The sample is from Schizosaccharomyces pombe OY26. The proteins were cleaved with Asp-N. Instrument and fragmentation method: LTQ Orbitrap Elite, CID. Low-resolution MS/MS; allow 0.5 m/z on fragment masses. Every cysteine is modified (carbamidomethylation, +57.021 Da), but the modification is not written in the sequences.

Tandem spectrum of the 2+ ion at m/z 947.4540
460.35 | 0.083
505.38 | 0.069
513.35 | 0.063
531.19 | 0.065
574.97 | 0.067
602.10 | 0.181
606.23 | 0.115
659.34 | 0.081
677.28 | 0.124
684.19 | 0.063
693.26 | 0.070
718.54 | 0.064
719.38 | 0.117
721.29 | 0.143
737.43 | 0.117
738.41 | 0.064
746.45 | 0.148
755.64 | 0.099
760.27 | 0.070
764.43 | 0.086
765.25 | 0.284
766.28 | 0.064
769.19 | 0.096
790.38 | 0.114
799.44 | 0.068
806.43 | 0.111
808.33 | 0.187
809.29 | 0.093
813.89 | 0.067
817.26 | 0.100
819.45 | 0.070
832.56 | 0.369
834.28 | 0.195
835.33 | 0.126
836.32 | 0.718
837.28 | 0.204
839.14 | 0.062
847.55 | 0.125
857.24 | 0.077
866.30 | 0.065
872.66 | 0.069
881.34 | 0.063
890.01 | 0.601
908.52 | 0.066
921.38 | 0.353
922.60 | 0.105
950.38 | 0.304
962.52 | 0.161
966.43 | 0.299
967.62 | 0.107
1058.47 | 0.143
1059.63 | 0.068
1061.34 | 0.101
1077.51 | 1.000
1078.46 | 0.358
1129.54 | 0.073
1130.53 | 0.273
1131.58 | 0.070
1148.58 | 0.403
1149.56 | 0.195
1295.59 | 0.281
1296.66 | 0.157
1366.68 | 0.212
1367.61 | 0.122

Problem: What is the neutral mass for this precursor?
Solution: First m/z − 1.00728, then × 2: 1892.893 Da.

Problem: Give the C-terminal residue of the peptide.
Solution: Tyrosine (Y).

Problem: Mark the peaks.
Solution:
y7: 746.45
y8 +A: 817.26
y10 +LK: 1058.47
y11 +A: 1129.54
y15(2+): 832.56
y16(2+) +D: 890.01
b5: 602.10
b6 +Y: 765.25
b7 +A: 836.32
b9 +LK: 1077.51
b10 +A: 1148.58
b11 +F: 1295.59
b12 +A: 1366.68
y8-H2O: 799.44
b10-H2O: 1130.53
a7: 808.33
b6 M+1: 766.28
b7 M+1: 837.28
b9 M+1: 1078.46
b10 M+1: 1149.56
b11 M+1: 1296.66
b12 M+1: 1367.61

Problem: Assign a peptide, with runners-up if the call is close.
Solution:
1. DDRNTYALKAFASTASY: very high